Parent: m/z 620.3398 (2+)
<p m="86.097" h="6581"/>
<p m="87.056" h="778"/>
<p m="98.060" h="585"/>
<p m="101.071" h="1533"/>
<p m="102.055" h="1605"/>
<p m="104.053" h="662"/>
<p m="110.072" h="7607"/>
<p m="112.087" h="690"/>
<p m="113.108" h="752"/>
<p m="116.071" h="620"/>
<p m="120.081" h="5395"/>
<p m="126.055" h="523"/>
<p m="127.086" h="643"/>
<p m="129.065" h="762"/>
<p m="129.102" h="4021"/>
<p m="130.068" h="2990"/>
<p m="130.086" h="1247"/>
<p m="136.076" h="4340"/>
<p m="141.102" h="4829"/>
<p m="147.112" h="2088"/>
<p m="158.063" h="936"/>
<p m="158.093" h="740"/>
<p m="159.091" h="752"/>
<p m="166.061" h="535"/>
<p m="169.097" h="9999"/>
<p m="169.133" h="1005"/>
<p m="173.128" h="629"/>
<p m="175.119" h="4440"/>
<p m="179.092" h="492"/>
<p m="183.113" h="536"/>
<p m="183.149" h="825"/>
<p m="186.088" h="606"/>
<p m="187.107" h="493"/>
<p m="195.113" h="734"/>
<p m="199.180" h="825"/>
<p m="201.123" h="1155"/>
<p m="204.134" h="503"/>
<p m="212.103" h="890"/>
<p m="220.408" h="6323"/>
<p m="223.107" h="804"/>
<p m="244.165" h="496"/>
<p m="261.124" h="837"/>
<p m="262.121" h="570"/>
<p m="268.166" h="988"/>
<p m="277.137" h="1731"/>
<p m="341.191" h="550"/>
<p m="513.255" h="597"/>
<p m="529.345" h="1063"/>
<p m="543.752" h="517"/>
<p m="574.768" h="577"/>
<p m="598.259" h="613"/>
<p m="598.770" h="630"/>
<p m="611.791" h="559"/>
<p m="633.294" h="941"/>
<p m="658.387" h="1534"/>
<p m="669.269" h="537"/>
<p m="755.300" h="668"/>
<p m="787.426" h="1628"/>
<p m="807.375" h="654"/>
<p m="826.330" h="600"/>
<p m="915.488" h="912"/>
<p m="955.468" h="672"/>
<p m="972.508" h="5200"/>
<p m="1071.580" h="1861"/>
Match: (+26)-AAVGQEEIQLR [80%]
Annotation: 86.097 [L/I immonium] | 98.060 [b1] | 101.071 [Q immonium] | 102.055 [E immonium] | 112.087 [R-NH3 immonium] | 141.102 [a2] | 158.093 [y1-NH3] | 169.097 [b2] | 175.119 [y1] | 268.166 [b3] | 529.345 [y4] | 658.387 [y5] | 787.426 [y6] | 915.488 [y7] | 972.508 [y8] | 1071.580 [y9]

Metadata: The peptides come from proteins digested with trypsin. Instrument and fragmentation method: Q Exactive HF, HCD.